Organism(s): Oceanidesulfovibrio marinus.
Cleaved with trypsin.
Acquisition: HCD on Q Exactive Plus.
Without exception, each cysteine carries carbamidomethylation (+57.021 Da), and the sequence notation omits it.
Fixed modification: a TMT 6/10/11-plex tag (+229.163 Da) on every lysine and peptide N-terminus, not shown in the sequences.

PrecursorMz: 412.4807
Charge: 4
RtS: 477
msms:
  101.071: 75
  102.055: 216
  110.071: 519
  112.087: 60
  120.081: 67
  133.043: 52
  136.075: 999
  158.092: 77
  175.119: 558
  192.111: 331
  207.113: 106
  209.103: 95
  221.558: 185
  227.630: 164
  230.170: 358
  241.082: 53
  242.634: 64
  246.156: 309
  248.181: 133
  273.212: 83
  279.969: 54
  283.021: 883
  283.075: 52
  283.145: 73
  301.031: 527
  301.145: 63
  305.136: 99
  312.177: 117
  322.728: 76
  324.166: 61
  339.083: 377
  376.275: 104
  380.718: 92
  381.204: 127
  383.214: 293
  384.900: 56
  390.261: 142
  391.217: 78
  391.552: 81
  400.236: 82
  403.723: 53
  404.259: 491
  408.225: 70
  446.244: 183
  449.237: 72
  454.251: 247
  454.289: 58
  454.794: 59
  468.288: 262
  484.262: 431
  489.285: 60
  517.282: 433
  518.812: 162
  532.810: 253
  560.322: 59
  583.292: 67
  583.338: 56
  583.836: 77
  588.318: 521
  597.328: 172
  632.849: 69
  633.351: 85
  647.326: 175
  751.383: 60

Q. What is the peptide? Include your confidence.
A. KGYQEEAHAR [high, 99%]

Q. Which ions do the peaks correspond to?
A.
- y1, 175.12
- y2, 246.16
- y3, 383.21
- y3(2+), 192.11
- y4, 454.25
- y4(2+), 227.63
- y5, 583.29
- b2(2+), 322.73
- b3(2+), 404.26
- b4(2+), 468.29
- b5(2+), 532.81
- b6(2+), 597.33
- b7(2+), 632.85
- y1-NH3, 158.09
- y5-H2O(2+), 283.15
- p-NH3(4+), 408.23
- internal-AH, 209.10
- imm Q, 101.07
- imm E, 102.06
- imm H, 110.07
- imm R-NH3, 112.09
- imm Y, 136.08
- cleaved tag, 230.17
- b7(2+)+i, 633.35